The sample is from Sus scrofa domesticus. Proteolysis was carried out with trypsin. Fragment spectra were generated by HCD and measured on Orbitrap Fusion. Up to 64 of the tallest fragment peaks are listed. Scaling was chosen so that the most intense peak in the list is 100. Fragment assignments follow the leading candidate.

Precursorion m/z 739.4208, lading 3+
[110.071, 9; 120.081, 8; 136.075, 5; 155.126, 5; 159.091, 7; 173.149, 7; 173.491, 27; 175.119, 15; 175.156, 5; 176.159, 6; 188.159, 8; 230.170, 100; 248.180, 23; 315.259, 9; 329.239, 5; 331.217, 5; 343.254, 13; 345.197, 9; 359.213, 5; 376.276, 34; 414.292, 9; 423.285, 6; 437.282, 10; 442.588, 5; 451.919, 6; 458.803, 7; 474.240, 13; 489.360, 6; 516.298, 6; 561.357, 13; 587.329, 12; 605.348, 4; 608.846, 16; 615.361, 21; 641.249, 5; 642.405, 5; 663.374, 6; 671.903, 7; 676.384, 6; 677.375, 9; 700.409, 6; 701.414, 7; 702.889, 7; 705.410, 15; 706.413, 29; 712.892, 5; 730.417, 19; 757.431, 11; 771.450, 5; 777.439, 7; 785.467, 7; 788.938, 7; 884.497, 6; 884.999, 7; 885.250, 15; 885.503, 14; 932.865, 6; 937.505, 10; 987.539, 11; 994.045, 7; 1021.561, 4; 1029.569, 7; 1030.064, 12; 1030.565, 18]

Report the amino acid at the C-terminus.
Residue: arginine (R).

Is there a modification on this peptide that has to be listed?
Yes, as follows: a TMT 6/10/11-plex tag on the N-terminus and a TMT 6/10/11-plex tag on K6.

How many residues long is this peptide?
A total of 15 residues.

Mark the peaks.
230.170 (whole tag); 615.361 (b7^2+); 730.417 (y10^2+); 175.119 (y1); 343.254 (b1); 987.539 (y8); 757.431 (b5); 937.505 (y14^2+); 315.259 (a1); 414.292 (b2); 671.903 (b8^2+); 159.091 (immonium W); 785.467 (b10^2+); 642.405 (b4)

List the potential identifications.
(+229.16)-IAVEDK(+229.16)DLINTANWR
P(correct): 99%

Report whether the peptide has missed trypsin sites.
Count: 1. Location: after K6.

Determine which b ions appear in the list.
b1, b2, b4, b5, b7, b8 and b10.

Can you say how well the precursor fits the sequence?
By calculation the m/z is 739.4195, which means an error of +1.8 ppm.